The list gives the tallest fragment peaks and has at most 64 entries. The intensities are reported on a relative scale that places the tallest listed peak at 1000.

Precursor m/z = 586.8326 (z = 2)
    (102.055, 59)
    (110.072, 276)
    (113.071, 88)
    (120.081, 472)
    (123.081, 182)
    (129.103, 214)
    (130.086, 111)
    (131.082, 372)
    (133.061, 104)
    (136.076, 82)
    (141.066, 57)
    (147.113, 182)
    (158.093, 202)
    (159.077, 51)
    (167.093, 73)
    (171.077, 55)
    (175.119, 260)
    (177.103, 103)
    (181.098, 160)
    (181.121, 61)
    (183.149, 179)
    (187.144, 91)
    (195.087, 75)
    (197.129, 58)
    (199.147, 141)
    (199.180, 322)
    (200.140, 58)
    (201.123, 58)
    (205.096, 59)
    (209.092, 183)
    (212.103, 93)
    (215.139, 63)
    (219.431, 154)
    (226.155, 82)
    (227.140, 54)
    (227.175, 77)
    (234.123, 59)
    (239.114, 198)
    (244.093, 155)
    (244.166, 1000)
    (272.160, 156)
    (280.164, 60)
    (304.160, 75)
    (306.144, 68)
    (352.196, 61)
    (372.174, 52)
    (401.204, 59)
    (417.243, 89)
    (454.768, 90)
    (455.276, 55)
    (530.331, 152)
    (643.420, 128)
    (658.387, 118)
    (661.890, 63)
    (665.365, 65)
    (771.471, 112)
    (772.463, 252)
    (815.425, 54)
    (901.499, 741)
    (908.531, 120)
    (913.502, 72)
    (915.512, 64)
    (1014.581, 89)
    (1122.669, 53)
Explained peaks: 102.055 (E immonium), 131.082 (a1), 158.093 (y1-NH3), 159.077 (b1), 175.119 (y1), 244.166 (a2), 272.160 (b2), 304.160 (y2), 372.174 (LEE internal), 401.204 (b3), 417.243 (y3), 530.331 (y4), 643.420 (y5), 772.463 (y6), 901.499 (y7), 1014.581 (y8)
ID: [+57.0215]-TLEEILLER (confidence 80%)

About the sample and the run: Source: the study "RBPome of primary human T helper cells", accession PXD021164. Species: Homo sapiens. The sample: material: CD4+ T helper cells (TH0 culture); treatment: UV crosslinking; extract: oligo-dT RNA interactome capture eluate, RNase treated. Enzyme: trypsin. Instrument = Q Exactive HF; fragmentation = HCD.